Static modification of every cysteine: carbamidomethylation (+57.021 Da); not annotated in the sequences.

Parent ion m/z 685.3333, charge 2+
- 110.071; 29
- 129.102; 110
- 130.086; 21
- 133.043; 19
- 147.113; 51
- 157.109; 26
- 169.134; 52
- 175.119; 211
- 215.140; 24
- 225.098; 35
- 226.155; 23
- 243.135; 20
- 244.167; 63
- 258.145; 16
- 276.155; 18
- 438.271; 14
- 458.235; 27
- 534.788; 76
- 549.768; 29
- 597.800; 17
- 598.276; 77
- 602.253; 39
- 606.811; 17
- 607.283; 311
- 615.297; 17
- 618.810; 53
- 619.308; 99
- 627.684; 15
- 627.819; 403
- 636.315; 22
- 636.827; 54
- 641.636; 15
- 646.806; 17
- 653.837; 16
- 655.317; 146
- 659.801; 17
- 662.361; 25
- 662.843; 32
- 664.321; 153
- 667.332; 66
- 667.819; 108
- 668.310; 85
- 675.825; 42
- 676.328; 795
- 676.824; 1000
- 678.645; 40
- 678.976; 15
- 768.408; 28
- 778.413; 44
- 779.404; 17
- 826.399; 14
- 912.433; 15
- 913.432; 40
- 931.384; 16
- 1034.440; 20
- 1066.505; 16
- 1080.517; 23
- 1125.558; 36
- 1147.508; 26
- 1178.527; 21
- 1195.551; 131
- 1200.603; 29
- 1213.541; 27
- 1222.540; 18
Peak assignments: 157.109 [y1-H2O+], 175.119 [y1+], 458.235 [y4+], 534.788 [y10++], 598.276 [b12++], 602.253 [b6+], 618.810 [y12-H2O++], 619.308 [y12-NH3++], 627.819 [y12++], 676.328 [precursor-H2O++], 676.824 [precursor-NH3++], 768.408 [y7+], 912.433 [b9+], 1066.505 [b11+], 1178.527 [b12-NH3+], 1195.551 [b12+]
Match: DGESGRPGRPGER
Certainty: probable, 95%
Molecular formula: C53H88N22O21 | Error: +1.9 ppm | Explained intensity: 59% | Backbone bonds with an ion: 6 of 12 | Taxon: Mus musculus | Measured neutral mass: 1368.652 Da

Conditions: Species: Mus musculus. Experimental condition: material: primary myoblasts; genotype: floxed control (Tnf flox); time: 2 days differentiation; extract: nuclear protein fraction. Cleaved with trypsin. Instrument: Orbitrap Exploris 480; fragmentation: HCD.